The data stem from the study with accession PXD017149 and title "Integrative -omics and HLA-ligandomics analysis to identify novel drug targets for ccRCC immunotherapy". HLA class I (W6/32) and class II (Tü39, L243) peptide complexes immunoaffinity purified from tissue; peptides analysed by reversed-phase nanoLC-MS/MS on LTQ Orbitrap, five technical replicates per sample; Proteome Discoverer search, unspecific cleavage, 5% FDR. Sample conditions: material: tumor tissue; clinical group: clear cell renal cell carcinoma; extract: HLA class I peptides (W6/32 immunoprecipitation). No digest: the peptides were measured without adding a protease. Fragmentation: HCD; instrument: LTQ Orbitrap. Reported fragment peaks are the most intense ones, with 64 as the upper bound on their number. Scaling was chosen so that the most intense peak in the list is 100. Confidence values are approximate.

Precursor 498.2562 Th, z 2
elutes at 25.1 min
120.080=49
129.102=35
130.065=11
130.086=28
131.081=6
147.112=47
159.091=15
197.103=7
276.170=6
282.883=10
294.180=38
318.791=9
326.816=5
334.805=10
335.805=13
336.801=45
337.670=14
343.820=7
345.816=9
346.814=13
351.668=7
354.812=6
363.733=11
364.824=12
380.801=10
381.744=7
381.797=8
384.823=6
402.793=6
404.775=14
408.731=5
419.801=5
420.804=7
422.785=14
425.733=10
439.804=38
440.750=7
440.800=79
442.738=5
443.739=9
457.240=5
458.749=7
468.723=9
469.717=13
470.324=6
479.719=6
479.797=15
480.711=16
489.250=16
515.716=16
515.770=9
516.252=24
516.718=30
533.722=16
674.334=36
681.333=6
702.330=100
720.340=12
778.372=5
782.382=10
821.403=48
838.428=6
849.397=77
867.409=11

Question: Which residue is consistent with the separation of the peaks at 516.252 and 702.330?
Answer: Taking the difference yields 186.078, in agreement with tryptophan (W), residue mass 186.079.

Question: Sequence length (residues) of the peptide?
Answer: 9 amino acid residues.

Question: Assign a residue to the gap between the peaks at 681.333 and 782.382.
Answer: Gap 101.049: threonine (T), residue mass 101.048.

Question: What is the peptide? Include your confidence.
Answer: GRTGGSWFK, 99%

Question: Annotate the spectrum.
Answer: 120.080 -> Imm-F; 129.102 -> y1-H2O; 130.086 -> y1-NH3; 147.112 -> y1; 159.091 -> Imm-W; 197.103 -> b2-NH3; 276.170 -> y2-H2O; 294.180 -> y2; 351.668 -> b7²⁺; 489.250 -> precursor-H2O²⁺; 516.252 -> b6; 674.334 -> a7; 681.333 -> y6; 702.330 -> b7; 782.382 -> y7; 821.403 -> a8; 849.397 -> b8

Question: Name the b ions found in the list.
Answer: b6, b7 and b8.

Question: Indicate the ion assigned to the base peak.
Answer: You are looking at b7 at m/z 702.330, which corresponds to the first 7 residues (GRTGGSW), charge 1+.

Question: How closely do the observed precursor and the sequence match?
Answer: The error is -0.6 ppm relative to the theoretical m/z of 498.2565.

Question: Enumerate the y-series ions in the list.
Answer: y1, y2, y6 and y7.